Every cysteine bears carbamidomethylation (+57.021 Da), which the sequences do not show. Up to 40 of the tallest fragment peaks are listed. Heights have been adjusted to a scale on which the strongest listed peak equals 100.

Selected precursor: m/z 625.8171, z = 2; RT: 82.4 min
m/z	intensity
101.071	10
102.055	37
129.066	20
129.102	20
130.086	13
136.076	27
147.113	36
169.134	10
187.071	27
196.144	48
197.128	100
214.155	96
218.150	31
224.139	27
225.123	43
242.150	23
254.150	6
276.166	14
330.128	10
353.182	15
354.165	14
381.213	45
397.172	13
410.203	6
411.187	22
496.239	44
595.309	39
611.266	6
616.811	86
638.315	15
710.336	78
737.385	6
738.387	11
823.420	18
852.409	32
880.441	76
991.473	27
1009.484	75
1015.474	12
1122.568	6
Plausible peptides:
- QIEGLDVDYAK (0.99)
Mods: none
Molecular formula: C55H87N13O20
Calculated mass: 1249.6190 Da
Matched intensity: 82%
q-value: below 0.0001
Protein match: Probable binding protein component of ABC transporter (PA2204, Q9I1R3)
Position in protein: 53-63
Precursor neutral mass: 1249.620 Da
Identified fragments: 147.113 y1; 218.150 y2; 381.213 y3; 496.239 y4; 595.309 y5; 710.336 y6; 823.420 y7; 880.441 y8; 1009.484 y9; 1122.568 y10; 242.150 b2; 129.102 y1-18; 130.086 y1-17; 991.473 y9-18; 224.139 b2-18; 225.123 b2-17; 353.182 b3-18; 354.165 b3-17; 410.203 b4-18; 411.187 b4-17; 638.315 b6-18; 737.385 b7-18; 852.409 b8-18; 1015.474 b9-18; 101.071 a1; 214.155 a2; 616.811 prec-18^2; 187.071 int(EG); 330.128 int(DVD); 102.055 immonium E; 136.076 immonium Y

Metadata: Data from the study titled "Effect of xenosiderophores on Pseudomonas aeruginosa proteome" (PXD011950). The sample material stems from Pseudomonas aeruginosa PAO1. Recorded for this sample: strain: PAO1; material: cell lysate; medium: iron-starvation medium. Protease used: trypsin. MS instrument: Q Exactive.